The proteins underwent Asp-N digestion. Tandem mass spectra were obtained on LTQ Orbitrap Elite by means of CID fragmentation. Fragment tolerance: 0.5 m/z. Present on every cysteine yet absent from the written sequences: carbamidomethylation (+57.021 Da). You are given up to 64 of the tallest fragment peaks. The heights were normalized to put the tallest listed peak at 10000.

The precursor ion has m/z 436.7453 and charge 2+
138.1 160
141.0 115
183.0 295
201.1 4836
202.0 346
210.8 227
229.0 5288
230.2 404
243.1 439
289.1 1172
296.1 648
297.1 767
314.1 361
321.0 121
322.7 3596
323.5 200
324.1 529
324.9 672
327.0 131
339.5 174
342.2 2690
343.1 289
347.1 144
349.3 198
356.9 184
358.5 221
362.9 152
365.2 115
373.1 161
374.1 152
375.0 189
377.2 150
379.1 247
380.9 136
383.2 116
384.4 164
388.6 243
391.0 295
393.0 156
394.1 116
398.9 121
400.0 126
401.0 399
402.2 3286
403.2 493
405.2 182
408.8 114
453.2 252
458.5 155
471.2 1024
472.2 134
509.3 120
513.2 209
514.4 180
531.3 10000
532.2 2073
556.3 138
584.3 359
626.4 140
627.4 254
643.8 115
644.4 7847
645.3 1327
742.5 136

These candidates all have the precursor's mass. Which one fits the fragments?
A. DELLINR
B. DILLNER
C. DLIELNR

Answer: C
Matching the b and y ions to the spectrum gives 6 for A, 6 for B and 10 for C.

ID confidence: fairly confident, 95%
Labelled peaks: 201.1 a(2); 229.0 b(2); 289.1 y(2); 314.1 a(3); 322.7 y(5)++; 324.1 b(3)-H2O; 342.2 b(3); 379.1 y(6)++; 402.2 y(3); 403.2 y(3) isotope; 453.2 b(4)-H2O; 471.2 b(4); 472.2 b(4) isotope; 513.2 y(4)-H2O; 531.3 y(4); 532.2 y(4) isotope; 584.3 b(5); 627.4 y(5)-NH3; 644.4 y(5); 645.3 y(5) isotope